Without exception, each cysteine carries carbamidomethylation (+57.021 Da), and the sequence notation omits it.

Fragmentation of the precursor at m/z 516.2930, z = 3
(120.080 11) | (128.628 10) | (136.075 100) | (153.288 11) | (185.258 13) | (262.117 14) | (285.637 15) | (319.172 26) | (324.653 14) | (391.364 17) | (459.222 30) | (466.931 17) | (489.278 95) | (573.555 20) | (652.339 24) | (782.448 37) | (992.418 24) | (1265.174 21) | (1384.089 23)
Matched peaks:
y3: 319.172
y5: 489.278
y6: 652.339
b7: 782.448
PVFD internal: 459.222
immonium F: 120.080
immonium Y: 136.075
Top hit: IPIPVFDLYGIGSR
Est. probability: 0.90
Other possibilities: none found
PTMs: none; Formula: C74H115N17O19; Calculated monoisotopic mass: 1545.8555 Da; Mass error: +1.1 ppm; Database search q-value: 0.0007

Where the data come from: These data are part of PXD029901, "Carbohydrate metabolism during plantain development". The sample under study is from Musa AAB Group. Fruit pulp proteomes of two plantain banana cultivars were followed from bunch emergence to maturity to study starch and sugar synthesis and breakdown. Five plants per cultivar were sampled repeatedly, one fruit per plant, at successive weeks after bunch emergence (6 to 12 weeks analysed by proteomics), combined with metabolite quantification and flux modelling. The sample: material: fruit pulp; extract: phenol extraction, ammonium acetate precipitation, tryptic digest. Proteins were subjected to digestion with trypsin. MS/MS acquired on Q Exactive.